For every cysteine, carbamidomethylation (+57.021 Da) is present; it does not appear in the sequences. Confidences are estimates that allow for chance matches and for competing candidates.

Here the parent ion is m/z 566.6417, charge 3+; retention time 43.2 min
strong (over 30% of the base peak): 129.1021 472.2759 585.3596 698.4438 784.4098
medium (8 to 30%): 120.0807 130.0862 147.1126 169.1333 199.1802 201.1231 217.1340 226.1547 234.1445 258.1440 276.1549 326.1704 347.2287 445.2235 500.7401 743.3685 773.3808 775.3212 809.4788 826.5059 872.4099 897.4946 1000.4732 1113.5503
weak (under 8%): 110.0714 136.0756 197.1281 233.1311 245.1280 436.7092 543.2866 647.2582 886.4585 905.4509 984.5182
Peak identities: imm(F) (120.08) | y1-H2O (129.10) | y1-NH3 (130.09) | y1 (147.11) | internal-PV-CO (169.13) | internal-PV (197.13) | internal-PF-CO (217.13) | b2 (226.15) | internal-PF (245.13) | y2-H2O (258.14) | y2 (276.15) | internal-PVE (326.17) | b8++ (436.71) | y4 (472.28) | b9++ (500.74) | y5 (585.36) | y6 (698.44) | b7 (743.37) | y7-NH3 (809.48) | y7 (826.51) | b8 (872.41) | b9 (1000.47) | b10 (1113.55)
Likeliest peptide: PKPFGSEEQLLPVEK
Confidence: very strong, 99%
Alternative assignments: -
Modifications: none | Calculated mass: 1696.9036 Da | Bond coverage: 8 of 14 | Source protein: U5 small nuclear ribonucleoprotein 200 kDa helicase (SNRNP200, O75643) | Order not fixed by the main ion series: P1-K2, P3-E7, P12-V13

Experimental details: The biological material was derived from Homo sapiens. The proteins were cleaved with trypsin. Fragmentation type: HCD.